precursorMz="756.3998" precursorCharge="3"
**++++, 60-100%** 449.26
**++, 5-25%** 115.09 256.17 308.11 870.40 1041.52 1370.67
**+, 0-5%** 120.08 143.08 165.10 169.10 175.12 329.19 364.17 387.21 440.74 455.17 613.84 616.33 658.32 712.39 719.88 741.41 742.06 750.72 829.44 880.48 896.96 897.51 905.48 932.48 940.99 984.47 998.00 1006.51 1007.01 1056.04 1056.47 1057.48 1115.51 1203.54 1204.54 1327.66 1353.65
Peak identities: a1 at 115.09, b1 at 143.08, y3 2+ at 165.10, internal PA at 169.10, y1 at 175.12, b2 at 256.17, y3 at 329.19, b3 at 387.21, y8-NH3 2+ at 440.74, y8 2+ at 449.26, y11 2+ at 613.84, y5 at 616.33, y6-NH3 at 712.39, y13 2+ at 719.88, p-NH3 3+ at 750.72, b7 at 829.44, y8-NH3 at 880.48, y16-NH3 2+ at 896.96, y8 at 897.51, y16 2+ at 905.48, y17-NH3 2+ at 932.48, y17 2+ at 940.99, y18-NH3 2+ at 998.00, y18 2+ at 1006.51, y18 2+ 13C at 1007.01, b9 at 1041.52, b12-NH3 at 1353.65, b12 at 1370.67
Leading candidate: [Carbamyl]-VLMATNRPDTLDPALMRPGR - very strong
Elemental formula: C95H163N31O29S2; Matched intensity: 82%; Bond coverage: 10 of 19; Taxon: Homo sapiens; Precursor neutral mass: 2266.178 Da

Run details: The origin of the sample is Homo sapiens. Sample conditions: clinical group: histologically normal; time: adult; material: CD4+ T cells; extract: basic reversed-phase peptide fractionation; method: basic reversed-phase fractionation, LTQ Orbitrap Velos; fraction: 15. Protease used: trypsin. Fragmentation: HCD.